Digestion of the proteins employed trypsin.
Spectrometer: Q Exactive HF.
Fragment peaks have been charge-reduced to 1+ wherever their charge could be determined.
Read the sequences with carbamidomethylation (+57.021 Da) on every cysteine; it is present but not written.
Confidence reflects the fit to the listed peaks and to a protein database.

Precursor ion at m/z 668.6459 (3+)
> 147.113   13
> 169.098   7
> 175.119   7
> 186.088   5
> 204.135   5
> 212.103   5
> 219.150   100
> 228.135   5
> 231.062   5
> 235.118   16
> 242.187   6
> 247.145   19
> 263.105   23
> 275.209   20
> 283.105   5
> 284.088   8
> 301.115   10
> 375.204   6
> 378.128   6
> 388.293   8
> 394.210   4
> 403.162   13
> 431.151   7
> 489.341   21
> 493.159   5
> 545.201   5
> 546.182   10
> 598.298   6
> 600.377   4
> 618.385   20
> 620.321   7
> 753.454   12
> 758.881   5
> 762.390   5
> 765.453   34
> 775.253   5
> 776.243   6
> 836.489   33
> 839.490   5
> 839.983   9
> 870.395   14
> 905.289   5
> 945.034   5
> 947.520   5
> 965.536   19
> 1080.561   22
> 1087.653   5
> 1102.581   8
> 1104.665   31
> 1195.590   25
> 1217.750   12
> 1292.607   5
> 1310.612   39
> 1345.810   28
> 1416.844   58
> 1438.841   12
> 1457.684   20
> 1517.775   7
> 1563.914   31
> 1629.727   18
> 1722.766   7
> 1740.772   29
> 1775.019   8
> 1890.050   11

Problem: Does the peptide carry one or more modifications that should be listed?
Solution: No reportable modification.

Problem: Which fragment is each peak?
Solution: 147.11 is y1 +K | 275.21 is y2 +K | 388.29 is y3 +L | 489.34 is y4 +T | 618.39 is y5 +E | 765.45 is y6 +F | 836.49 is y7 +A | 965.54 is y8 +E | 1080.56 is y9 +D | 1195.59 is y10 +D | 598.30 is y10++ | 1310.61 is y11 +D | 1457.68 is y12 +F | 1629.73 is y14 +GD | 247.15 is b2 +FV | 375.20 is b3 +Q | 600.38 is y5-H2O | 947.52 is y8-H2O | 1292.61 is y11-H2O | 1740.77 is y15-NH3 | 870.40 is y15-H2O++ | 219.15 is a2 | 186.09 is int QG | 228.14 is int VQ | 231.06 is int DD | 242.19 is int LK | 263.11 is int DF | 301.12 is int QGD | 378.13 is int DFD | 493.16 is int DFDD

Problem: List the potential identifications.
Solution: FVQGDFDDDEAFETLKK - 0.99

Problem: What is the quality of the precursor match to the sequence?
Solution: By calculation the m/z is 668.6459, which means an error of -0.1 ppm.

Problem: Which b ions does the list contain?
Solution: b2 and b3.